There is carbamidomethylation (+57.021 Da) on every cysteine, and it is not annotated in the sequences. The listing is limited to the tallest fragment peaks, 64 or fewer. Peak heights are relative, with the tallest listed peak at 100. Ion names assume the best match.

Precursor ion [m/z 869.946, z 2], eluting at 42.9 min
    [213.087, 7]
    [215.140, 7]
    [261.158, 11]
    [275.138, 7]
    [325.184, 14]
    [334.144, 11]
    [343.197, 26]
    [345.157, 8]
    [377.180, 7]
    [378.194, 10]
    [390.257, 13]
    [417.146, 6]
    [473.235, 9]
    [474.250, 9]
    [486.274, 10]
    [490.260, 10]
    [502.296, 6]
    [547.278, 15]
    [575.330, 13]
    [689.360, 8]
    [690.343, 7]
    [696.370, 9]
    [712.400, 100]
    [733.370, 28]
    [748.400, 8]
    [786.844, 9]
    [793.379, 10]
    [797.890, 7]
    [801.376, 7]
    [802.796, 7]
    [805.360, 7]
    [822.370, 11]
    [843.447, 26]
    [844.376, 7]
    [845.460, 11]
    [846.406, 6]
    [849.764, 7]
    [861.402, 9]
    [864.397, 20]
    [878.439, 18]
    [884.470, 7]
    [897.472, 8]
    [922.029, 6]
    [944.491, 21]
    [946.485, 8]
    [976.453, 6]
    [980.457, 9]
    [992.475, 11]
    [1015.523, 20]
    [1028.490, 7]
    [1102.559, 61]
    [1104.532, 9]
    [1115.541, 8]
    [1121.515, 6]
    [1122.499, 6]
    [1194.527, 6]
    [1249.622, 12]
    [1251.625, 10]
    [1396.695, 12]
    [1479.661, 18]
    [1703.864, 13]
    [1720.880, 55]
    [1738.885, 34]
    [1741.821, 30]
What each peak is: 712.40 (y6), 843.45 (y7), 944.49 (y8), 1015.52 (y9), 1102.56 (y10), 1249.62 (y11), 1396.70 (y12), 343.20 (b3), 490.26 (b4), 690.34 (y12-NH3++), 213.09 (b2-NH3), 325.18 (b3-H2O), 473.24 (b4-NH3), 878.44 (b8-H2O), 1738.89 (precursor)
Assignment: QTLFFSATMPPEITR
Confidence: 0.99
Alternative assignments: none close
Modified residues: none
Calculated mass: 1737.8760 Da
Explained intensity: 42%
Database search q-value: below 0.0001
Protein: DEAD-box ATP-dependent RNA helicase RhpA (rhlB, A0A0H3C8I9)
Residues: 180-194
Taxon: Caulobacter vibrioides

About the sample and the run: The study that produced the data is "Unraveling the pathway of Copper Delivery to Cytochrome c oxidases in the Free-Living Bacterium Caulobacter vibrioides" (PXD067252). Organism: Caulobacter vibrioides NA1000. The sample: strain: NA1000; material: whole cells. enzyme=trypsin. Source instrument: timsTOF Pro.